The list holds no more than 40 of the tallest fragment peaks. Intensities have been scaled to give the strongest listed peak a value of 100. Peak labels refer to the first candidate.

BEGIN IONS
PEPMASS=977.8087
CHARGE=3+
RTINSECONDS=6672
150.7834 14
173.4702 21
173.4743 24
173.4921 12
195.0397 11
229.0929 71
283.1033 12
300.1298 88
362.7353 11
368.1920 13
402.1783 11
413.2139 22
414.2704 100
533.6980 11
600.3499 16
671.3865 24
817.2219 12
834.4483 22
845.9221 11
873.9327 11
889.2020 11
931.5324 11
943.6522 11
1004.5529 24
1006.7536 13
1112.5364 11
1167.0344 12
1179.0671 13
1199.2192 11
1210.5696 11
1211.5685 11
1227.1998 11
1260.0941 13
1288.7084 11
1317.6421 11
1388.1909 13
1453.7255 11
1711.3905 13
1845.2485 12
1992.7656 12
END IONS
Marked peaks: y4 (414.27) | y5 (600.35) | y6 (671.39) | y7 (834.45) | y9 (1004.55) | y22²⁺ (1210.57) | y23²⁺ (1260.09) | b2 (229.09) | b3 (300.13) | b4 (413.21) | b3-NH3 (283.10)
Possible peptides:
1) NNAIVGNIGHFDNEVDM[Oxidation]AGLYAWPGIK [good]
Formula: C131H195N35O40S
Cleavages seen: 9 of 26
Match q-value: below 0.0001
Protein: Adenosylhomocysteinase (CHLRE_03g204250v5, A8IXE0)
Residues: 340-366
Precursor neutral mass: 2930.404 Da

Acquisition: Sampled organism(s): Chlamydomonas reinhardtii. Conditions of this sample: material: soluble secretome of mating gametes; extract: SDS-PAGE gel slice, tryptic digest. The proteins had been digested by trypsin. Spectra from Orbitrap Fusion.